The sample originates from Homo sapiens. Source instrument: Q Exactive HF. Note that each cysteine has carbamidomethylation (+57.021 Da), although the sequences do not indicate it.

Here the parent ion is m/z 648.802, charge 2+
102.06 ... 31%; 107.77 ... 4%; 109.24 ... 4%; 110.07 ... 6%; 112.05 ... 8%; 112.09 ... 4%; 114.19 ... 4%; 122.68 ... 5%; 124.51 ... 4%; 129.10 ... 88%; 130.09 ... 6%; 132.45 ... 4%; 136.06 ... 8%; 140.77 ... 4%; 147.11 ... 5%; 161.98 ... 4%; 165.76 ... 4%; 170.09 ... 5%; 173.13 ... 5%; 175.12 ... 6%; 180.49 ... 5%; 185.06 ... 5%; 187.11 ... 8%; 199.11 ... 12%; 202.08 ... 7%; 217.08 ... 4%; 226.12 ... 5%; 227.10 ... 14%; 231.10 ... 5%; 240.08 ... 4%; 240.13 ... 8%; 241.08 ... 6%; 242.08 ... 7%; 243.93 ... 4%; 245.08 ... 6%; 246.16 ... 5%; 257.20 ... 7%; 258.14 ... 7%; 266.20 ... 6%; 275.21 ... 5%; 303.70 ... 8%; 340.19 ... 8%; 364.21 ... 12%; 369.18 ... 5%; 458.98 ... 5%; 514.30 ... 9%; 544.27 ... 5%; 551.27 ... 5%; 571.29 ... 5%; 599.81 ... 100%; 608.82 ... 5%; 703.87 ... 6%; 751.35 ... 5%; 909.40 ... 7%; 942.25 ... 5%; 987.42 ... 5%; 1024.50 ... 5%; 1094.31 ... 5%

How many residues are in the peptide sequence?
The peptide has 9 residues.

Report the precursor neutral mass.
That works out to 1295.589 Da: (m/z − 1.00728) × 2.

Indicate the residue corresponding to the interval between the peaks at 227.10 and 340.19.
They sit 113.09 apart, and that matches leucine or isoleucine (L/I) (residue mass 113.08).

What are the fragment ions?
175.12: y1 +R
227.10: b2 +PE
340.19: b3 +I
551.27: y8-98^2+
240.13: b4-17^2+
1024.50: b8-98
199.11: a2
599.81: prec-98^2+
102.06: E immonium
112.09: R-17 immonium

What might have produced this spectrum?
  PEIRMWQT(+79.97)R - fairly high
  KEELNQS(+79.97)VNR - very low
More than one sequence is compatible with the scan.